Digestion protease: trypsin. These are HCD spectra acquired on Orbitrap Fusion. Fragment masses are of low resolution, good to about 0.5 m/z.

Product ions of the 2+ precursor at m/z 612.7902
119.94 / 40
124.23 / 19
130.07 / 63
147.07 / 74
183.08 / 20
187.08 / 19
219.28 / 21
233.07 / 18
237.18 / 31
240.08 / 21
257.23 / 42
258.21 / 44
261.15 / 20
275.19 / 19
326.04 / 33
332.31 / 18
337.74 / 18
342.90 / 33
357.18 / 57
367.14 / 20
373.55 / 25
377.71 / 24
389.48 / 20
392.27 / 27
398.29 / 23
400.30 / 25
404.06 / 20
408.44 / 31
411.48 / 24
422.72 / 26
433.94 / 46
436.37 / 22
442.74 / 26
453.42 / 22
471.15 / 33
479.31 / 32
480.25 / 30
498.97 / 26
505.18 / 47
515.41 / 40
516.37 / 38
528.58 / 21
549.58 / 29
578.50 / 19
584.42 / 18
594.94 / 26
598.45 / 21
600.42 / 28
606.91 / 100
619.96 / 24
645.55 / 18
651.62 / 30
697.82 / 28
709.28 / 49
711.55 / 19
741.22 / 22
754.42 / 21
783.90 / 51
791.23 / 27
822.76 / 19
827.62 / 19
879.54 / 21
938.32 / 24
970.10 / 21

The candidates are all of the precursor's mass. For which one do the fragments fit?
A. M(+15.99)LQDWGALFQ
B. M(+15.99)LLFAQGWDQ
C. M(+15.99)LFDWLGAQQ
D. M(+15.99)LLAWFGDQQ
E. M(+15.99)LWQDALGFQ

It is C, M(+15.99)LFDWLGAQQ. Series b and y, matched ions: 3 for A, 3 for B, 8 for C, 3 for D and 2 for E.

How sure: almost certain
Ions assigned: y1 +Q at 147.07; y2 +Q at 275.19; b2 +M(+15.99)L at 261.15; b3 +F at 408.44; b5 +DW at 709.28; b7 +LG at 879.54; y2-H2O at 257.23; b4-H2O at 505.18; a2 at 233.07